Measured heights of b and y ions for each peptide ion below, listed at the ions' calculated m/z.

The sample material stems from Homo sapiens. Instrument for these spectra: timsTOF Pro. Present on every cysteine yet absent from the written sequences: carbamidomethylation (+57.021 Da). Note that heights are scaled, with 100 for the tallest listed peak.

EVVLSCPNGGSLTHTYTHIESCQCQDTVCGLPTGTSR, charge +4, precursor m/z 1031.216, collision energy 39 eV
229.118;55.4 [b2+] 309.664;100.0 [y6++] 328.187;18.3 [b3+] 366.206;37.2 [y7++] 420.220;6.8 [y4+] 474.732;25.4 [y9++]
521.268;13.6 [y5+] 524.266;47.7 [y10++] 528.303;29.1 [b5+] 618.321;50.8 [y6+] 688.333;11.5 [b6+] 731.405;8.1 [y7+]
776.348;32.8 [y14++] 788.426;46.8 [y8+] 948.457;55.4 [y9+] 1034.002;21.1 [b19++] 1047.525;3.1 [y10+] 1148.573;13.6 [y11+]
1263.600;18.3 [y12+] 1286.084;20.7 [b23++]

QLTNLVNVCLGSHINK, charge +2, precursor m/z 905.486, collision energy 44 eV
261.156;31.9 [y2+] 343.198;51.4 [b3+] 374.240;37.8 [y3+] 457.241;50.8 [b4+] 511.299;100.0 [y4+] 570.325;34.1 [b5+]
655.352;41.6 [y6+] 669.393;60.0 [b6+] 768.436;45.4 [y7+] 783.436;81.6 [b7+] 882.504;45.9 [b8+] 928.467;67.0 [y8+]
1141.578;72.9 [y10+] 1240.647;11.4 [y11+] 1353.731;5.9 [y12+] 1436.731;54.6 [b13+] 1467.774;36.8 [y13+]

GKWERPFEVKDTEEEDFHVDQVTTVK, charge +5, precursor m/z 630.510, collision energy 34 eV
246.181;48.7 [y2+] 372.203;97.9 [b3+] 377.703;57.3 [b6++] 448.277;48.1 [y4+] 501.246;51.4 [b4+] 547.345;34.6 [y5+]
587.317;100.0 [y10++] 773.873;52.4 [y13++] 790.430;61.1 [y7+] 801.899;66.0 [b13++] 838.394;52.4 [y14++] 889.499;60.5 [y8+]
901.468;36.2 [b7+] 988.455;37.3 [b16++] 1026.558;26.0 [y9+] 1129.579;31.9 [b9+] 1288.653;17.3 [y11+]